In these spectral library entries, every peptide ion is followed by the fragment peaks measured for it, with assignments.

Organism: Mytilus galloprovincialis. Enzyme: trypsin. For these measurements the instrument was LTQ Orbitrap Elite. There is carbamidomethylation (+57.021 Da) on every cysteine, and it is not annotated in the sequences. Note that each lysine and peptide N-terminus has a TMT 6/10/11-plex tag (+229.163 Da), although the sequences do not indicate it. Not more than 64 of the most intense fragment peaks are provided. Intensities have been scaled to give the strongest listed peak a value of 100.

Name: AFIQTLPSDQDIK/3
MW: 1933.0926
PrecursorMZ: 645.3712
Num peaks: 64
101.070 15 Q immonium
110.071 9
120.081 11 F immonium
157.097 11 internal PS-CO
159.092 7
169.134 4
173.149 4
175.119 4
185.092 5 internal PS
197.128 4
212.103 7
213.087 4
219.113 4
230.170 50 cleaved tag
247.107 9
248.180 4
251.247 44
253.242 35
253.254 41
255.261 30
257.254 33
259.261 25
259.274 26
261.268 26
273.212 7 a1
282.108 4 internal PSD-H2O
300.118 11 internal PSD
301.207 29 b1
317.146 5
345.197 4
376.150 6
376.276 57 y1
382.368 42
420.280 12 a2
433.297 7
448.275 100 b2
473.326 9
489.359 42 y2
533.366 14 a3
543.202 6 internal PSDQD
548.323 5
558.344 5
560.367 4
561.359 82 b3
578.385 8
587.323 11
604.386 22 y3
661.424 10 a4
689.418 73 b4
715.416 10 y4-NH3
732.445 12 y4
734.390 7
746.432 11
762.470 14 a5
772.456 39 b5-H2O
790.465 29 b5
847.473 12 y5
875.555 4 a6
903.546 8 b6
934.501 20 y6
1031.554 27 y7
1891.130 4
1901.956 4
1917.041 4
Match probability: 99%

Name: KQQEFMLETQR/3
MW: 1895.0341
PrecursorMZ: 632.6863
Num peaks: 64
102.055 4 E immonium
116.070 5
120.081 9 F immonium
158.092 7 y1-NH3
173.150 4
175.119 37 y1
186.153 5
188.160 5
201.133 6
230.113 6
230.170 51 cleaved tag
245.132 4
247.197 5
251.248 82
253.242 80
253.254 88
255.248 100
255.261 67
257.255 52
259.262 51
259.274 52
261.268 53
268.140 5
269.125 5
286.151 8 y2-NH3
303.177 6 y2
344.249 5
387.198 5 y3-NH3
404.225 19 y3
408.278 9
422.275 7 b3++
520.328 4
533.266 7 y4
546.333 9
559.431 14 a1
611.854 8
646.352 14 y5
777.396 12 y6
815.463 4
817.458 5
863.617 4
865.606 6
924.459 17 y7
944.592 19 a4
972.578 40 b4
1053.501 12 y8
1119.640 41 b5
1181.559 11 y9
1250.686 37 b6
1293.592 4
1309.621 9 y10
1310.608 7
1363.774 10 b7
1512.758 4
1564.746 7
1568.758 12
1579.774 4
1580.786 9
1581.789 10
1582.767 16
1585.808 35
1587.805 13
1738.896 16
1740.925 28
Match probability: 99%

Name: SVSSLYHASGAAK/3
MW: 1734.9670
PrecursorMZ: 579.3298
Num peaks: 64
110.071 100 H immonium
120.081 4
136.075 43 Y immonium
158.093 2
166.061 2
173.149 2
175.119 3
181.108 7 internal HA-CO
186.153 2
188.160 4
204.134 3
209.103 12 internal HA
229.167 2
230.170 45 cleaved tag
248.181 2
253.242 24
253.254 35
255.248 34
257.255 27
257.268 51
259.262 61
261.268 32
273.135 4 internal YH-CO
284.103 2
301.130 4 internal YH
315.259 3
317.202 9 b1
343.254 4
351.312 2
358.229 3
376.276 16 y1
388.276 5 a2
416.271 7 b2
447.312 13 y2
473.328 5
485.292 3 b3-H2O
489.270 4
503.303 15 b3
518.350 7 y3
560.323 2
562.339 11 a4
572.324 18 b4-H2O
575.371 16 y4
583.879 3
589.331 3
590.334 72 b4
602.354 4
657.411 3
662.403 36 y5
673.409 2
675.424 25 a5
685.408 14 b5-H2O
703.418 65 b5
733.440 29 y6
762.381 2
815.483 5
838.485 17 a6
866.482 39 b6
870.496 2 y7
998.453 2
999.451 5
1001.458 3
1002.463 6
1341.231 2
Match probability: 99%

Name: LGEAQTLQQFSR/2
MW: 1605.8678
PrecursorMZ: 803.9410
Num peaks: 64
101.070 5 Q immonium
110.071 7
112.087 4 R-NH3 immonium
120.081 11 F immonium
136.075 5
158.092 7 y1-NH3
175.119 18 y1
186.153 7
187.071 4
187.144 4
188.160 7
200.103 4
229.167 3
230.170 87 cleaved tag
240.098 4 internal GEA-H2O
242.150 4
245.124 8 y2-NH3
251.247 46
253.242 40
253.254 100
255.248 38
255.261 56
257.124 6
257.254 45
258.108 4 internal GEA
259.261 65
259.274 20
261.268 53
262.150 5 y2
315.259 20 a1
343.197 6 internal QTL
343.254 12 b1
351.311 3
376.275 6
392.192 4 y3-NH3
400.275 6 b2
463.307 6
501.323 10 a3
529.317 23 b3
537.278 5 y4
572.357 4 a4
576.390 4
600.352 13 b4
665.335 5 y5
700.422 7 a5
728.411 26 b5
733.331 3
778.419 7 y6
785.430 4
801.467 5 a6
811.454 7 b6-H2O
829.460 26 b6
879.463 6 y7
942.547 6 b7
943.539 4
1070.590 6
1078.563 15 y9
1264.624 22 y11
1377.711 12
1432.711 4
1435.710 5
1448.743 27
1451.753 28
1606.872 11 prec
Match probability: 99%